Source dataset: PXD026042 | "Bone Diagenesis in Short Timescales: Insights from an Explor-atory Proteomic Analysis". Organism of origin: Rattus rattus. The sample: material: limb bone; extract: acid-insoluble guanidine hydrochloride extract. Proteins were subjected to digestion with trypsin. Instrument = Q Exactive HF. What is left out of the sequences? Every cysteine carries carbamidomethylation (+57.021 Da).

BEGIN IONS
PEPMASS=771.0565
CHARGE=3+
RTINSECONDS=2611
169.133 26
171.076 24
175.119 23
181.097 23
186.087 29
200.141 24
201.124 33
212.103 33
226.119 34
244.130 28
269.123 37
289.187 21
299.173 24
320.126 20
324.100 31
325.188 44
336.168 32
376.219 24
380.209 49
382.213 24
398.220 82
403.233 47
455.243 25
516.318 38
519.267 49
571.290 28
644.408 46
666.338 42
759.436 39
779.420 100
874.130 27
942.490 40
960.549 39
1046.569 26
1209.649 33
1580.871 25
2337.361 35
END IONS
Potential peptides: {"FIHGPNLYCYSSIDKLNAAK": "secure, 99%"}
PTMs: only the fixed ones | Molecular formula: C105H159N27O30S | Monoisotopic mass: 2310.1467 Da | Precursor error: +0.4 ppm | Intensity explained: 69% | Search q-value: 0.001 | Protein match: Hemopexin (Hpx, P20059) | Measured neutral mass: 2310.148 Da | Specificity: one end was not made by the enzyme
Matched peaks: 289.187 (y3), 403.233 (y4), 516.318 (y5), 644.408 (y6), 759.436 (y7), 1046.569 (y10), 1209.649 (y11), 398.220 (b3), 455.243 (b4), 666.338 (b6), 779.420 (b7), 942.490 (b8), 200.141 (y2-H2O), 201.124 (y2-NH3), 380.209 (b3-H2O), 186.087 (int. NA), 212.103 (int. PN), 244.130 (int. DK), 269.123 (int. GPN), 299.173 (int. LNA), 324.100 (int. YC), 325.188 (int. PNL), 382.213 (int. GPNL)